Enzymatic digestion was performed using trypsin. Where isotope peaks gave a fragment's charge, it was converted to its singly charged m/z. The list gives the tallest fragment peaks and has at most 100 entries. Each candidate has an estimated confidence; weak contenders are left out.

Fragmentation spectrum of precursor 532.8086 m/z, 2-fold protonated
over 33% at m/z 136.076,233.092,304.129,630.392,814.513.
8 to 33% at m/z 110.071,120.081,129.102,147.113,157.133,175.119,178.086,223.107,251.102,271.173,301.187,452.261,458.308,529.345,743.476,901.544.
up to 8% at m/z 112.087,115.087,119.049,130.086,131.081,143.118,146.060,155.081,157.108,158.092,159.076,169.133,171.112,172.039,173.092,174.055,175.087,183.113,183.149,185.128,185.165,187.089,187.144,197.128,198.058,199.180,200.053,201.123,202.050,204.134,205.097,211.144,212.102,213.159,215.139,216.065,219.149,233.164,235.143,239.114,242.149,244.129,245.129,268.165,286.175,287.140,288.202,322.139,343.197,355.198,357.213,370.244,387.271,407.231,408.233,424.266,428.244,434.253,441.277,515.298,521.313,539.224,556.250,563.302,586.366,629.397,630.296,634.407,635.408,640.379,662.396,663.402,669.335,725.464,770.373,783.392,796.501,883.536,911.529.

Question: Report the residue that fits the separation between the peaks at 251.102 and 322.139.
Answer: Observed difference: 71.037. Matching residue: alanine (A). Residue mass: 71.037.

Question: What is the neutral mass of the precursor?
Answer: 1063.603 Da, obtained as 2 × (m/z − 1.00728).

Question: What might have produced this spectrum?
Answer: YSALTAAVLR (0.99)

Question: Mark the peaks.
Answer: 175.119 is y1, 288.202 is y2, 387.271 is y3, 458.308 is y4, 529.345 is y5, 630.392 is y6, 743.476 is y7, 814.513 is y8, 901.544 is y9, 251.102 is b2, 322.139 is b3, 157.108 is y1-H2O, 158.092 is y1-NH3, 271.173 is y2-NH3, 370.244 is y3-NH3, 441.277 is y4-NH3, 725.464 is y7-H2O, 796.501 is y8-H2O, 883.536 is y9-H2O, 233.092 is b2-H2O, 304.129 is b3-H2O, 223.107 is a2, 131.081 is int(SA-CO), 143.118 is int(AV-CO), 155.081 is int(TA-H2O), 157.133 is int(AL-CO), 159.076 is int(SA), 171.112 is int(AV), 173.092 is int(TA), 185.128 is int(AL), 185.165 is int(VL-CO), 187.144 is int(LT-CO), 197.128 is int(LT-H2O), 213.159 is int(VL), 215.139 is int(LT), 242.149 is int(AAV), 244.129 is int(TAA), 268.165 is int(ALT-H2O), 286.175 is int(ALT), 343.197 is int(TAAV), 357.213 is int(ALTA), 112.087 is imm R-NH3, 136.076 is imm Y

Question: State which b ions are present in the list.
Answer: b2 and b3.

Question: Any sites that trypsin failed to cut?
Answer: None.